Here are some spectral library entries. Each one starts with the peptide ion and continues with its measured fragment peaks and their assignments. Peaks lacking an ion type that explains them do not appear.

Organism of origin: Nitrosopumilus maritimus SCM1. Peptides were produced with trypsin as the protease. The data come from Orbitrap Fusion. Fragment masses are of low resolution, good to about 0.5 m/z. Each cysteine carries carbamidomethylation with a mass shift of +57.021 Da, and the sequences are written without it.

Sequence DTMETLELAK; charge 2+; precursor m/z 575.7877
803.5 = 100.0 y7 | 674.5 = 72.6 y6 | 934.5 = 62.2 y8 | 189.1 = 57.6 a2 | 804.5 = 49.2 y7 iso1 | 217.1 = 48.2 b2
935.6 = 38.0 y8 iso1 | 331.3 = 25.8 y3 | 218.2 = 21.7 y2 | 460.3 = 21.6 y4 | 573.4 = 21.1 y5 | 785.5 = 20.6 y7-H2O
330.2 = 19.4 b3-H2O | 147.1 = 11.4 y1 | 199.1 = 11.2 b2-H2O | 129.1 = 9.2 y1-H2O | 467.8 = 8.0 y8(2+) | 916.5 = 7.1 y8-H2O
459.2 = 6.2 b4-H2O | 461.3 = 6.0 y4 iso1 | 442.4 = 5.0 y4-H2O | 657.4 = 4.7 y6-NH3 | 477.3 = 4.3 b4 | 348.1 = 4.1 b3
566.9 = 3.5 p-H2O(2+) | 560.3 = 3.4 b5-H2O
Confidence: very strong

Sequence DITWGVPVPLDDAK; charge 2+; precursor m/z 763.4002
854.5 = 100.0 y8 | 658.4 = 55.2 y6 | 855.5 = 33.9 y8 iso1 | 1010.6 = 33.3 y10 | 159.1 = 14.2 imm W | 659.4 = 12.7 y6 iso1
330.2 = 12.7 b3 | 201.1 = 12.1 a2 or y2-NH3 | 1011.5 = 11.3 y10 iso1 | 953.6 = 8.4 y9 | 229.1 = 8.4 b2 | 573.3 = 8.0 b5
1196.7 = 7.8 y11 | 654.4 = 7.5 b6-H2O | 498.3 = 7.4 b4-H2O | 1197.7 = 6.4 y11 iso1 | 312.2 = 6.2 b3-H2O | 555.4 = 5.4 b5-H2O
954.6 = 3.9 y9 iso1 | 448.3 = 3.6 y4 | 130.1 = 3.1 y1-NH3 | 218.1 = 3.0 y2 | 672.4 = 2.8 b6 | 333.1 = 2.8 y3
147.1 = 2.8 y1 | 574.3 = 2.5 b5 iso1 | 757.4 = 2.4 y7 | 516.3 = 2.3 b4 | 644.3 = 2.3 a6
Confidence: very strong

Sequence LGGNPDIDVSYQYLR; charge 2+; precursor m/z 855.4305
1368.8 = 100.0 y11 | 1043.6 = 74.4 y8 | 829.4 = 63.5 y6 | 1369.8 = 52.4 y11 iso1 | 684.8 = 38.9 y11(2+) | 928.5 = 37.5 y7
1156.7 = 36.9 y9 | 342.2 = 35.8 b4 | 1044.6 = 25.6 y8 iso1 | 1271.7 = 23.6 y10 | 537.3 = 15.5 b6-NH3 | 742.4 = 14.9 y5
554.3 = 13.9 b6 | 1157.6 = 13.8 y9 iso1 | 830.5 = 13.6 y6 iso1 | 314.2 = 13.2 a4 | 579.4 = 13.2 y4 | 846.5 = 11.2 p-H2O(2+)
929.6 = 10.5 y7 iso1 | 1272.7 = 10.5 y10 iso1 | 228.1 = 10.3 b3 | 171.1 = 10.2 b2 | 451.3 = 8.6 y3 | 650.3 = 6.7 b7-NH3
422.3 = 6.7 b5-NH3 | 782.5 = 6.4 b8 | 288.2 = 6.3 y2
Confidence: very strong

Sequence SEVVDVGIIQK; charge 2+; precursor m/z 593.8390
217.1 = 100.0 b2 | 772.5 = 61.3 y7 | 871.6 = 59.6 y8 | 189.1 = 38.7 a2 | 316.2 = 38.6 b3 | 872.6 = 32.4 y8 iso1
970.7 = 32.3 y9 | 558.4 = 30.6 y5 | 657.5 = 25.4 y6 | 971.6 = 20.3 y9 iso1 | 388.3 = 19.7 y3 | 275.2 = 12.7 y2
658.5 = 8.3 y6 iso1 | 484.3 = 7.4 y4-NH3 | 559.4 = 7.3 y5 iso1 | 199.1 = 5.8 b2-H2O | 257.2 = 5.4 y2-H2O | 147.2 = 5.2 y1
530.3 = 4.9 b5 | 389.3 = 4.3 y3 iso1 | 298.2 = 4.1 b3-H2O | 501.4 = 4.0 y4 | 371.3 = 3.6 y3-NH3 | 387.2 = 3.2 a4
485.3 = 3.0 y4-NH3 iso1 | 512.3 = 3.0 b5-H2O | 415.3 = 2.9 b4 | 129.1 = 2.5 y1-H2O | 288.1 = 2.2 a3
Confidence: very strong